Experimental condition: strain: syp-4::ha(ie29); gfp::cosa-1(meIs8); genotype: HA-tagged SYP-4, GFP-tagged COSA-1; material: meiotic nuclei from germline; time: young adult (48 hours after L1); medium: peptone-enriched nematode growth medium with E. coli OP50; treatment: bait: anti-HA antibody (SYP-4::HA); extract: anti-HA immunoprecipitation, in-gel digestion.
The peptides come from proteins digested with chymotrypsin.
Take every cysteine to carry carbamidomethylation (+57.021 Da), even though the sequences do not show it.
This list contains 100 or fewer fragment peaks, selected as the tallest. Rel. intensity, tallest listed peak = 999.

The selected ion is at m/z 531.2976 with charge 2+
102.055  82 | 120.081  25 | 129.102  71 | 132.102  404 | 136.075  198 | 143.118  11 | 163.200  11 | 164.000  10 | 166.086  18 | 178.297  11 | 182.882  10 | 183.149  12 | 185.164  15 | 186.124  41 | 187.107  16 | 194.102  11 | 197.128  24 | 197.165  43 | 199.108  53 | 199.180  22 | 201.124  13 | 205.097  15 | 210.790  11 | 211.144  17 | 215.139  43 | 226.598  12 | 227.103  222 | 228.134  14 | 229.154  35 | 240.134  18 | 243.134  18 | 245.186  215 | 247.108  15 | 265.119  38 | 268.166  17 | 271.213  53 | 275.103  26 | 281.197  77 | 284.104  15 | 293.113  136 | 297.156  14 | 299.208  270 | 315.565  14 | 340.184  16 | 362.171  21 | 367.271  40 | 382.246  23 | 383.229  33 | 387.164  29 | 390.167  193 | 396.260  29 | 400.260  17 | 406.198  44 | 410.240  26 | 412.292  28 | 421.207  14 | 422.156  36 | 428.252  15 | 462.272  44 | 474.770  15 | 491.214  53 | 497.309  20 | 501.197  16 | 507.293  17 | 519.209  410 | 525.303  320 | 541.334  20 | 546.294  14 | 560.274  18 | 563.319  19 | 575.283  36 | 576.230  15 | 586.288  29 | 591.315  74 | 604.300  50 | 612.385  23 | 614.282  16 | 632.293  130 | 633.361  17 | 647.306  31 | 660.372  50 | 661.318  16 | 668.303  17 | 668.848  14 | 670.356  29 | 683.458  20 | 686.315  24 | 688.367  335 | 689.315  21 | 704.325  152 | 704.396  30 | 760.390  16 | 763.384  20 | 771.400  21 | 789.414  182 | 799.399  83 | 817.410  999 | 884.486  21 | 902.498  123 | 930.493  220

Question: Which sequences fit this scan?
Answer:
- KGIPEYELL, 99%

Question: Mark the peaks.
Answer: 817.41 [b7]; 519.21 [internal-PEYE]; 132.10 [y1]; 688.37 [b6]; 525.30 [b5]; 299.21 [b3]; 227.10 [internal-PE]; 930.49 [b8]; 245.19 [y2]; 136.08 [imm(Y)]; 390.17 [internal-PEY]; 789.41 [a7]; 293.11 [internal-EY]; 632.29 [internal-PEYEL]; 902.50 [a8]; 799.40 [b7-18]; 102.06 [imm(E)]; 281.20 [b3-18]; 271.21 [a3]; 199.11 [internal-PE-28]; 660.37 [a6]; 406.20 [internal-YEL]; 215.14 [internal-EL-28]; 186.12 [b2]; 265.12 [internal-EY-28]; 422.16 [internal-EYE]; 670.36 [b6-18]; 396.26 [b4]; 275.10 [internal-EY-18]; 763.38 [y6]; 497.31 [a5]; 243.13 [internal-EL]; 507.29 [b5-18]; 211.14 [internal-IP]; 268.17 [internal-GIP]; 340.18 [internal-IPE]; 183.15 [internal-IP-28]